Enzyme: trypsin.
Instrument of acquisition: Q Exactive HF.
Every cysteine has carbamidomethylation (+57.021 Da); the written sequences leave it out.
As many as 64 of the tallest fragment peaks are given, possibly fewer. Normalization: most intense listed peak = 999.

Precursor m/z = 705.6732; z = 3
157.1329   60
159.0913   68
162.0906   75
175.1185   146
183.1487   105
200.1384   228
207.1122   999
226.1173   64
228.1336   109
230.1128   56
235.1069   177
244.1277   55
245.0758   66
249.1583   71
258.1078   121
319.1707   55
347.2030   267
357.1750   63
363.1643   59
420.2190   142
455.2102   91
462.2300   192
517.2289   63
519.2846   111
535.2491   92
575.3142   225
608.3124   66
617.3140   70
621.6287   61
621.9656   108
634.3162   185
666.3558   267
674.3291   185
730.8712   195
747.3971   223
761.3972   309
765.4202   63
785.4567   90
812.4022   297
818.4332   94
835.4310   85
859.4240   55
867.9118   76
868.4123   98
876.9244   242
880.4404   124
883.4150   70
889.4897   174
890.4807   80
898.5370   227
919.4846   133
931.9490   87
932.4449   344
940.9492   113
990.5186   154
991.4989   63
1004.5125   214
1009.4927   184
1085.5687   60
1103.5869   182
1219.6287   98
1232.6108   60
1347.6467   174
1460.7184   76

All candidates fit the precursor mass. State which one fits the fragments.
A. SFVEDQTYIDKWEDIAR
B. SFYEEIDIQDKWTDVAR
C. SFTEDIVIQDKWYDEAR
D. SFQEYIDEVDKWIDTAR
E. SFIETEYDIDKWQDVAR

The answer is D.

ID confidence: 99%
Peak annotations: 159.0913 W immonium; 175.1185 y1; 207.1122 a2; 230.1128 internal QE-CO; 235.1069 b2; 244.1277 internal DK; 245.0758 internal DE; 258.1078 internal QE; 347.2030 y3; 363.1643 b3; 462.2300 y4; 575.3142 y5; 674.3291 y11²⁺; 730.8712 y12²⁺; 761.3972 y6; 812.4022 y13²⁺; 867.9118 y14-H2O²⁺; 868.4123 y14-NH3²⁺; 876.9244 y14²⁺; 889.4897 y7; 931.9490 y15-H2O²⁺; 932.4449 y15-NH3²⁺; 940.9492 y15²⁺; 1004.5125 y8; 1085.5687 y9-H2O; 1103.5869 y9; 1347.6467 y11